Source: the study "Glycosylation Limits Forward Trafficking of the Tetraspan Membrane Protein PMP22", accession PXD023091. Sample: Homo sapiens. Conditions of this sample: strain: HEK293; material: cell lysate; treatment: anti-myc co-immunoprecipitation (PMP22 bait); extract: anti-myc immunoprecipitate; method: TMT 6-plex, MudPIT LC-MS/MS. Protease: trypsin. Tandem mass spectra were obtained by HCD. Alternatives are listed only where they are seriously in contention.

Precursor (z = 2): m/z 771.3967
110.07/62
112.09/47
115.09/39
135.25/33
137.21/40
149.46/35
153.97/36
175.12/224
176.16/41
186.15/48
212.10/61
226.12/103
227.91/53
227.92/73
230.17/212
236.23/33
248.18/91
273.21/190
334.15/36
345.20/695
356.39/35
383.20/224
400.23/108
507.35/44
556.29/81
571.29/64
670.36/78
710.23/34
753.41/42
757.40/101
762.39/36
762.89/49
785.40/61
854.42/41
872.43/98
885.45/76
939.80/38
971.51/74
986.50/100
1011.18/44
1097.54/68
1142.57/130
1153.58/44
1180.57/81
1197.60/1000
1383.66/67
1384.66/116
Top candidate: (tmt)-DPNTQSVGNPQR
Chance of being right: 99%
Not ruled out: n/a
Modifications: a TMT 6/10/11-plex tag on the N-terminus
Explained intensity: 74%
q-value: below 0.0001
Protein: GTPase Era, mitochondrial (ERAL1, O75616)
Organism: Homo sapiens
Neutral mass: 1540.779 Da
Ion assignments: 175.12 [y1]; 400.23 [y3]; 571.29 [y5]; 670.36 [y6]; 757.40 [y7]; 885.45 [y8]; 986.50 [y9]; 1197.60 [y11]; 345.20 [b1]; 556.29 [b3]; 785.40 [b5]; 872.43 [b6]; 971.51 [b7]; 1142.57 [b9]; 383.20 [y3-NH3]; 1180.57 [y11-NH3]; 854.42 [b6-H2O]; 762.39 [precursor-H2O^2+]; 762.89 [precursor-NH3^2+]; 212.10 [PN internal]; 226.12 [PQ internal]; 112.09 [imm. R-NH3]; 230.17 [cleaved tag]